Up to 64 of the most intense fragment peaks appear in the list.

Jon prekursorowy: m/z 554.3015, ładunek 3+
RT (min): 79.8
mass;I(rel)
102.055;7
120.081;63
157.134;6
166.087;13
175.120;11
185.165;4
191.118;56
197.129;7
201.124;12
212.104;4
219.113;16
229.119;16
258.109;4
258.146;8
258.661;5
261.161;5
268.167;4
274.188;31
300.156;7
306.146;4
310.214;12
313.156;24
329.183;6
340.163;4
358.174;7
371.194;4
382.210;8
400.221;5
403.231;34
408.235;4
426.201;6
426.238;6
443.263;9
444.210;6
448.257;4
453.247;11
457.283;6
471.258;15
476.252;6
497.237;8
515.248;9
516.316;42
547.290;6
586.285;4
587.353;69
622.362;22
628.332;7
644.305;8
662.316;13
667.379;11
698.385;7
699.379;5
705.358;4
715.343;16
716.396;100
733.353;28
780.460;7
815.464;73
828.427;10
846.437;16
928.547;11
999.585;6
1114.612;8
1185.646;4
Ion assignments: 175.120 (y1 +R); 274.188 (y2 +V); 403.231 (y3 +E); 516.316 (y4 +I); 258.661 (y4 2+); 587.353 (y5 +A); 716.396 (y6 +E); 815.464 (y7 +V); 408.235 (y7 2+); 928.547 (y8 +I); 999.585 (y9 +A); 1114.612 (y10 +D); 1185.646 (y11 +A); 219.113 (b2 +AF); 306.146 (b3 +S); 476.252 (b5 +GL); 547.290 (b6 +A); 662.316 (b7 +D); 733.353 (b8 +A); 846.437 (b9 +I); 698.385 (y6-H2O); 644.305 (b7-H2O); 715.343 (b8-H2O); 828.427 (b9-H2O); 191.118 (a2); 448.257 (a5); 705.358 (a8); 201.124 (int VE-CO); 229.119 (int VE); 258.109 (int ADA); 258.146 (int SGL); 300.156 (int LAD); 329.183 (int SGLA); 371.194 (int LADA); 102.055 (imm(E)); 120.081 (imm(F))
Leading candidate: AFSGLADAIVEAIEVR [almost certain, 99%]
Elemental formula: C74H121N19O24
Error: -0.3 ppm
Bond coverage: 13 of 15
Neutral mass: 1659.883 Da
Residues the ladder does not order: A1-F2, G4-L5

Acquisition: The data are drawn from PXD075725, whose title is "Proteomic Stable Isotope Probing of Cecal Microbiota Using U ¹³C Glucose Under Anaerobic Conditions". The enzyme used for digestion was trypsin. Peptides were fragmented with HCD and the spectra were recorded on Orbitrap Fusion Lumos.